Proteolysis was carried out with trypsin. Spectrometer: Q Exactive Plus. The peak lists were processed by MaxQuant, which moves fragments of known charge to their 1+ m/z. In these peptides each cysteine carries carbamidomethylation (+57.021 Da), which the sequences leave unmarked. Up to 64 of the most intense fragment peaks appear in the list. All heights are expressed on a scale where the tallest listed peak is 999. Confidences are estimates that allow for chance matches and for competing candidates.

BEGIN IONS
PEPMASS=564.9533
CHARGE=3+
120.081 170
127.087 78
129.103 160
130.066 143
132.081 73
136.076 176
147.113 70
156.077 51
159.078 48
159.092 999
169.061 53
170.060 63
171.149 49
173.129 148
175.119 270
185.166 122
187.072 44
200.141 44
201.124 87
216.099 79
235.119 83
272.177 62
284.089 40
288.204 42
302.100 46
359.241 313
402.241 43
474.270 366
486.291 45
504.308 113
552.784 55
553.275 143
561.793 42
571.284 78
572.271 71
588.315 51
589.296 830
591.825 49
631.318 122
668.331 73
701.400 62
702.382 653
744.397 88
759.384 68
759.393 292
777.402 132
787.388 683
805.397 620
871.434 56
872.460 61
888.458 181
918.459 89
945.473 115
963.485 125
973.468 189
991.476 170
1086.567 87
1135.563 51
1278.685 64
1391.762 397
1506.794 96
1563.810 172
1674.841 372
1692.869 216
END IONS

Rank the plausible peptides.
EGDLRPHWLDDALR [confident, 99%]

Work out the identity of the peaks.
159.078 a2
159.092 imm(W)
169.061 b2-H2O
175.119 y1
187.072 b2
235.119 int PH
284.089 b3-H2O
288.204 y2
302.100 b3
359.241 y3
474.270 y4
504.308 int LRPH
552.784 b9++
553.275 b5-H2O
561.793 y9++
571.284 b5
572.271 y5-NH3
589.296 y5
631.318 y10-NH3++
668.331 b6
702.382 y6
777.402 a7
787.388 b7-H2O
805.397 b7
871.434 y7-NH3
888.458 y7
963.485 a8
973.468 b8-H2O
991.476 b8
1086.567 b9-H2O
1278.685 y10
1391.762 y11
1506.794 y12
1563.810 y13

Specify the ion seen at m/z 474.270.
m/z 474.270 = y4; the last 4 residues (DALR), charge 1+.

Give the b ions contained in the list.
b2, b3, b5, b6, b7, b8 and b9.

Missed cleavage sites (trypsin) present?
No, none.

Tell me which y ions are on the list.
y1, y2, y3, y4, y5, y6, y7, y9, y10, y11, y12 and y13.